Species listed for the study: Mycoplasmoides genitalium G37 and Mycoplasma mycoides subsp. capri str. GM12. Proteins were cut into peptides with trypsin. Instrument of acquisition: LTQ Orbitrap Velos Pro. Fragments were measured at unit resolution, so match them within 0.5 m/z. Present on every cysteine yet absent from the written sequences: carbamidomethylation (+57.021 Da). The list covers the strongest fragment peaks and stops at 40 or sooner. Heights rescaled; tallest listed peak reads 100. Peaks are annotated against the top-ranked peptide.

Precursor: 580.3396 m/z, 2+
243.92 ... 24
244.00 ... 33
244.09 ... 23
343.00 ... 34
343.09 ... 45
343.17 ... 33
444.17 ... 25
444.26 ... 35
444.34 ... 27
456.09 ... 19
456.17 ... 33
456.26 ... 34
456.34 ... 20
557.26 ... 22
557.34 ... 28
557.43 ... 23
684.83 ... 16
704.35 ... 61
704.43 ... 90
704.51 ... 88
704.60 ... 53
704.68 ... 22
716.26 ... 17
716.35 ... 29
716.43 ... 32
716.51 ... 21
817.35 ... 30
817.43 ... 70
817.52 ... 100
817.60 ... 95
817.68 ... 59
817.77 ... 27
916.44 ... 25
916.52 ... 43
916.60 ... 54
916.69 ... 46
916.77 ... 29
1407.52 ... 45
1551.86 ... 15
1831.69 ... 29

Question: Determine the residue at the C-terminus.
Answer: The residue is lysine (K).

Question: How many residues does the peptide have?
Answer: Residue count: 10.

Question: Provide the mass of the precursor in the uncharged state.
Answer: 1158.665 Da = 2 × (m/z − 1.00728).

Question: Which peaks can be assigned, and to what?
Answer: y7 (817.52), y6 (704.43), y8 (916.60), b3 (343.09), y4 (444.26), b4 (456.26), b2 (244.00), b6 (716.43), y5 (557.34)

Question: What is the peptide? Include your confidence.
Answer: DQVIFLPISK (confident, 99%)

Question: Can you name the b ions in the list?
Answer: b2, b3, b4 and b6.